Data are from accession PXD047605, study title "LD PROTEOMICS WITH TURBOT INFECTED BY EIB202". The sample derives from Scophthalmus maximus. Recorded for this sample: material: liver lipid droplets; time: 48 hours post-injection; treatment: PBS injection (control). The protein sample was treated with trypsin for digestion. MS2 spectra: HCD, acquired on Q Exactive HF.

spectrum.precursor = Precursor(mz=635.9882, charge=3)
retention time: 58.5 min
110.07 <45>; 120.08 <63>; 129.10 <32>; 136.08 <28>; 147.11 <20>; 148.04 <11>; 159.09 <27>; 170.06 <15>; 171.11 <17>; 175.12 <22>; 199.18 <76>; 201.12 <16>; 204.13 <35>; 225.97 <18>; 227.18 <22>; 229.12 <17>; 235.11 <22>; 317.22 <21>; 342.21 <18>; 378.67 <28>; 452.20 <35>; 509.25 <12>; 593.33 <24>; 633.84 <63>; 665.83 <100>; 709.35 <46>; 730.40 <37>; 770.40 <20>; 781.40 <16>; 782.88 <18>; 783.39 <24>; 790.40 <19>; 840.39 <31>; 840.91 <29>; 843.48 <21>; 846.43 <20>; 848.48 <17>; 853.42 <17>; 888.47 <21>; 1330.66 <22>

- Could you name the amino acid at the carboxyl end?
  Residue: arginine (R).

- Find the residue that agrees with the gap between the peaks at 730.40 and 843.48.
  A gap of 113.08 fits leucine or isoleucine (L/I), residue mass 113.08.

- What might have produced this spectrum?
  ILDFSPM(ox)DQIHFASLR (high, 99%)

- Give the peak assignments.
  665.83 = y11 2+, 199.18 = a2, 120.08 = imm. F, 633.84 = y11-CH4SO 2+, 709.35 = y12 2+, 110.07 = imm. H, 730.40 = y6, 840.39 = y14 2+, 1330.66 = y11, 227.18 = b2, 235.11 = int FS, 175.12 = y1, 843.48 = y7, 782.88 = y13 2+, 342.21 = b3, 229.12 = int LD, 201.12 = int SL

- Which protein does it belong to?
  Protein RRP5 homolog (SMAX5B_001798, A0A2U9BQ26), residues 420 to 435 (shared; other genes: 2).

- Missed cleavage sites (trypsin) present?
  Missed sites: 0.